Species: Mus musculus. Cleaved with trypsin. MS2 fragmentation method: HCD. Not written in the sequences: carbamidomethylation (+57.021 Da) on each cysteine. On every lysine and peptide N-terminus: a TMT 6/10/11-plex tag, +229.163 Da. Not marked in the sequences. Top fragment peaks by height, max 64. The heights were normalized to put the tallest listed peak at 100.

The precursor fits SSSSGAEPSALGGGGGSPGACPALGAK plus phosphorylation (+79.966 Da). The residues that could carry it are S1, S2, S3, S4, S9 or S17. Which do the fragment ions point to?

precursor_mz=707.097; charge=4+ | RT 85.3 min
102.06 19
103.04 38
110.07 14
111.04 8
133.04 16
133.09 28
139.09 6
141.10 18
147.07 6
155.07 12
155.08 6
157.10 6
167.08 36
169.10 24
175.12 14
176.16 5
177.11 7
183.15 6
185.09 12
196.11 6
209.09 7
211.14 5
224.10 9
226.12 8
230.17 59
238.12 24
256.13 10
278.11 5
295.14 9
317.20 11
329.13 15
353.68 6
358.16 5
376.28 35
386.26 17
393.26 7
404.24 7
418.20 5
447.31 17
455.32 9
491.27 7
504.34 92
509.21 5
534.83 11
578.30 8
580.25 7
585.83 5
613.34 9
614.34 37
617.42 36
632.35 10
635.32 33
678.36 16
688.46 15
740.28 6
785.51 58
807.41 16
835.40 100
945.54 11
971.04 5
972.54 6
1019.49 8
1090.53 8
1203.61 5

A modification at S17 accounts for b9 at 1019.49, b10 at 1090.53 and b11 at 1203.61, whereas one at S9 does not. A modification at S17 accounts for b4 at 578.30, b5 at 635.32 and b7 at 835.40, whereas one at S4 does not. Placement on S17 fits b4 at 578.30, b5 at 635.32 and b7 at 835.40; placement on S3 does not. The modification is assigned to S17: SSSSGAEPSALGGGGGS[Phospho]PGACPALGAK.

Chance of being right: 0.99
Peak labels: 102.06 [E immonium], 133.04 [C(cam) immonium], 141.10 [internal PA-CO], 155.08 [internal PG], 157.10 [internal PS-CO], 167.08 [internal PS-H2O], 169.10 [internal PA], 185.09 [internal PS], 226.12 [internal PGA], 230.17 [cleaved tag], 238.12 [internal PSA-H2O], 256.13 [internal PSA], 317.20 [b1], 329.13 [internal ACP], 376.28 [y1], 393.26 [y6++], 404.24 [b2], 447.31 [y2], 491.27 [b3], 504.34 [y3], 578.30 [b4], 585.83 [y10++], 617.42 [y4], 635.32 [b5], 688.46 [y5], 785.51 [y6], 807.41 [a7], 835.40 [b7], 945.54 [y7], 1019.49 [b9], 1090.53 [b10], 1203.61 [b11]